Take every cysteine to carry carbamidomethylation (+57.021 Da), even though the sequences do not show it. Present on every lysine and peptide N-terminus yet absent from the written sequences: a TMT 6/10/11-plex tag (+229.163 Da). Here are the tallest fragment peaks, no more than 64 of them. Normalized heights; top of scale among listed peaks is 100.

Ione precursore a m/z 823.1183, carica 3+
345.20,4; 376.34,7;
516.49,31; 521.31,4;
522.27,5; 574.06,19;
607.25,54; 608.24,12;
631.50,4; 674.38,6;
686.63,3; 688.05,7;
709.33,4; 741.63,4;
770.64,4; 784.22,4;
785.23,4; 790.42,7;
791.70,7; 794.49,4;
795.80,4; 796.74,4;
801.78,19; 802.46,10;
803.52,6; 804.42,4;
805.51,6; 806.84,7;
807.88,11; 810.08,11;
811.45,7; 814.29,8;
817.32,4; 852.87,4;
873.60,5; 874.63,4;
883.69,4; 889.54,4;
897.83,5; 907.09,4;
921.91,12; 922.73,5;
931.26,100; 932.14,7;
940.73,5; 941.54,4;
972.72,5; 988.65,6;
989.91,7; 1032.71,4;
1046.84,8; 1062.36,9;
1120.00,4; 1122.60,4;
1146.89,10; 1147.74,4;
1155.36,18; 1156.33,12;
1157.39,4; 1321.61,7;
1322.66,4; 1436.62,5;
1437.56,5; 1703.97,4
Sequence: DFDPQNFLDDKGQLK (0.99)
Mods: only the fixed ones
Calculated mass: 2466.3363 Da
Bond coverage: 9 of 14
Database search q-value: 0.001
Measured neutral mass: 2466.333 Da
Order not shown by the fragments: P4-F7, G12-L14
Peak identities:
345.20,b1
376.34,y1
516.49,y5²⁺
574.06,y6²⁺
607.25,b3
608.24,b3+i
631.50,y7²⁺
674.38,y4
688.05,y8²⁺
817.32,precursor-H2O³⁺
921.91,y12-H2O²⁺
931.26,y12²⁺
988.65,y13²⁺
1046.84,b14²⁺
1062.36,y14²⁺
1146.89,y6
1147.74,y6+i
1321.61,b9
1322.66,b9+i
1436.62,b10
1437.56,b10+i

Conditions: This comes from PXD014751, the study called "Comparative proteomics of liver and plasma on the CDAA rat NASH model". Biological source: Rattus norvegicus. The sample: strain: Han Wistar (RjHan:WI); time: 12 weeks on diet; diet: CDAA and CSAA animals mixed in one TMT plex. Digested with trypsin. Instrument = Orbitrap Fusion Lumos; fragmentation = CID. Fragment m/z values are accurate only to about 0.5.